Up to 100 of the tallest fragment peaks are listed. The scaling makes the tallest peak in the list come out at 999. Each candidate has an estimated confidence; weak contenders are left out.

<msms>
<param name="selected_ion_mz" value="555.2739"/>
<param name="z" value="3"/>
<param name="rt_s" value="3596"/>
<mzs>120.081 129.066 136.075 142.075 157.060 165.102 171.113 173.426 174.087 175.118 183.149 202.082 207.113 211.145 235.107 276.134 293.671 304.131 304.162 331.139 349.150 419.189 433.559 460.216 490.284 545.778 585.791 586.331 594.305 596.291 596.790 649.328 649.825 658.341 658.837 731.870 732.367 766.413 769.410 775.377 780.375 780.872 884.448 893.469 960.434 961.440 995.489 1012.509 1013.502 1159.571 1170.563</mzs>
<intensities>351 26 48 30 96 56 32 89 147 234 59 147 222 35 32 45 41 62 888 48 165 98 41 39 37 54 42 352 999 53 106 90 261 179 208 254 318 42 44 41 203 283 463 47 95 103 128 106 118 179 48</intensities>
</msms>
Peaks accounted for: 175.118 is y1, 304.162 is y2, 419.189 is y3, 545.778 is y9²⁺, 594.305 is y10²⁺, 658.341 is y11²⁺, 731.870 is y12²⁺, 775.377 is y13²⁺, 202.082 is b2, 349.150 is b3, 960.434 is y8-NH3, 1170.563 is y10-NH3, 585.791 is y10-NH3²⁺, 649.328 is y11-H2O²⁺, 649.825 is y11-NH3²⁺, 331.139 is b3-H2O, 174.087 is a2, 183.149 is int(PI-CO), 207.113 is int(SF-CO), 211.145 is int(PI), 235.107 is int(SF), 276.134 is int(FQ), 460.216 is int(SFQP), 120.081 is immonium F, 658.837 is y11²⁺ isotope, 732.367 is y12²⁺ isotope, 961.440 is y8-NH3 isotope
ID: NSFQPISSLRDDER [0.99]
Modified residues: none; Chemical formula: C69H110N22O26; Monoisotopic mass: 1662.7962 Da; Intensity explained: 66%; Cleavages seen: 8 of 13; Protein: RNA-binding protein 10 (RBM10, P98175)

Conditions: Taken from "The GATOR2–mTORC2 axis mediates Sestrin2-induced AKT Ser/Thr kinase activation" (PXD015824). Derived from Homo sapiens. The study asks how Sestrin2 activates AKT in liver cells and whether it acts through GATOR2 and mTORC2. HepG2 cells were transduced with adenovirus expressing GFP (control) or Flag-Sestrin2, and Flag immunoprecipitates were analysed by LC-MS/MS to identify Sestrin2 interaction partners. The sample: strain: HepG2; material: cell lysate; extract: anti-Flag pull-down; time: 24 h after adenovirus. The proteins had been digested by trypsin. Acquisition: HCD on Orbitrap Fusion.